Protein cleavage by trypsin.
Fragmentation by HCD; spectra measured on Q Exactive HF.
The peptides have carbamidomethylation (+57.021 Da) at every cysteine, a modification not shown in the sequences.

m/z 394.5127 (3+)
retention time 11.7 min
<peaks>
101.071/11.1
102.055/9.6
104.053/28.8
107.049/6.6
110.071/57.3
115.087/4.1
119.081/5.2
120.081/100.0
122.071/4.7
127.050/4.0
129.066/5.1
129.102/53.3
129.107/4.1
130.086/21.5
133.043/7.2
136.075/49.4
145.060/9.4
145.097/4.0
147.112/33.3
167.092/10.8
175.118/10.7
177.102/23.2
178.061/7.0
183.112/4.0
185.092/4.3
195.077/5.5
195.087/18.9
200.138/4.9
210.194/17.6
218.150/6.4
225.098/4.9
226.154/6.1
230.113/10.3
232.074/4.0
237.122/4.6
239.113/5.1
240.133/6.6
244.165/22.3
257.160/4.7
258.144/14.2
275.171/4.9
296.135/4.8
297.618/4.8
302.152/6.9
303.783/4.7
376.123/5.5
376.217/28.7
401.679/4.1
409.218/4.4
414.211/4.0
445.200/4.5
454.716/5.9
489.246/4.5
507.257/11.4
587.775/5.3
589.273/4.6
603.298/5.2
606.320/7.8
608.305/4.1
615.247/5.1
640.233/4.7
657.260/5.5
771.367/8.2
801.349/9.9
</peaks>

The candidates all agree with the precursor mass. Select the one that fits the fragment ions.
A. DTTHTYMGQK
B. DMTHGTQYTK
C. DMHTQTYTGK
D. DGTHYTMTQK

Answer D: DGTHYTMTQK. The counts of b and y ions that match are 2 for A, 1 for B, 1 for C and 7 for D.

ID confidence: secure, 99%
Ions assigned:
147.11 → y1
275.17 → y2
376.22 → y3
507.26 → y4
608.31 → y5
771.37 → y6
454.72 → y7++
129.10 → y1-H2O
130.09 → y1-NH3
257.16 → y2-H2O
258.14 → y2-NH3
489.25 → y4-H2O
657.26 → b6-H2O
145.06 → a2
296.14 → GTH internal
101.07 → immonium Q
104.05 → immonium M
110.07 → immonium H
136.08 → immonium Y